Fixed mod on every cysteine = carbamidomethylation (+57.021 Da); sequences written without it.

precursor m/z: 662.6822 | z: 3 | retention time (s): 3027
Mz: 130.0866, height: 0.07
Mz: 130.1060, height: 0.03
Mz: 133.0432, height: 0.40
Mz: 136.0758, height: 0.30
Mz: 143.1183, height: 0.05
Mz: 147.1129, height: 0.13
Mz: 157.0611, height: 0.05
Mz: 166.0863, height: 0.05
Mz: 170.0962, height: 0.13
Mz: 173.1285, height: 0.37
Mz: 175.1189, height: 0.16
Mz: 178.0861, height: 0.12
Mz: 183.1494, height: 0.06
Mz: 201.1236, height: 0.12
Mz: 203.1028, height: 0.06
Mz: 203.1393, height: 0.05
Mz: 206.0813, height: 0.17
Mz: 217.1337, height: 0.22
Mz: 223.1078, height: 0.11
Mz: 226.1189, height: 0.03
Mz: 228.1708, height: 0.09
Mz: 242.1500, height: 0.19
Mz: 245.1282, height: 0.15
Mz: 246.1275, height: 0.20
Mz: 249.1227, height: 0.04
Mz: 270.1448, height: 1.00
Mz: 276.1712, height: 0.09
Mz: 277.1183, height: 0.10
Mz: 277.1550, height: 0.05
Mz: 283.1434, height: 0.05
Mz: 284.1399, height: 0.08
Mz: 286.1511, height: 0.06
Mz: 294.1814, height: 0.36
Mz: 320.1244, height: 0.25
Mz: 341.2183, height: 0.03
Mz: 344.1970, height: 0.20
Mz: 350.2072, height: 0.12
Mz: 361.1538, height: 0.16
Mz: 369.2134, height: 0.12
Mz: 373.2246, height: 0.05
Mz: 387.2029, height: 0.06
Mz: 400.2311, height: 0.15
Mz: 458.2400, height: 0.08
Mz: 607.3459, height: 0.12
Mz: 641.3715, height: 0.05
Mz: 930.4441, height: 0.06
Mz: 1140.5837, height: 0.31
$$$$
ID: SLCIPFKPLCELQPGAR - 90%
Modified residues: only the fixed ones
Molecular formula: C88H144N24O24S2
Precursor mass error: +1.1 ppm
Backbone bonds with an ion: 7 of 16
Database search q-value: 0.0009
Protein match: Bifunctional glutamate/proline--tRNA ligase (EPRS1, A0A3Q2LSB2)
Residues: 1485-1501
Measured neutral mass: 1985.025 Da
Order not shown by the fragments: S1-L2, I4-K7, P8-L9, C10-E11, L12-Q13, P14-A16
Fragment ions:
| m/z | ion |
|---|---|
| 133.0432 | immonium C(cam) |
| 173.1285 | a2 |
| 1140.5837 | y10 |
| 361.1538 | b3 |
| 175.1189 | y1 |
| 400.2311 | y4 |
| 201.1236 | b2 |
| 930.4441 | y8 |
| 286.1511 | y3-NH3 |
| 387.2029 | internal LCI |
| 641.3715 | y6 |
| 373.2246 | internal PFK |
| 226.1189 | internal PGA |

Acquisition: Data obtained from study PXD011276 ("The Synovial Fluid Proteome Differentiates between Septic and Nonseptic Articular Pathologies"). This sample is of Equus caballus origin. Sample details: material: synovial fluid; health: healthy; collection: post mortem, abattoir; extract: ProteoMiner low-abundance protein enrichment, on-bead tryptic digest. Cleavage enzyme: trypsin. What were the spectra measured on? Q Exactive.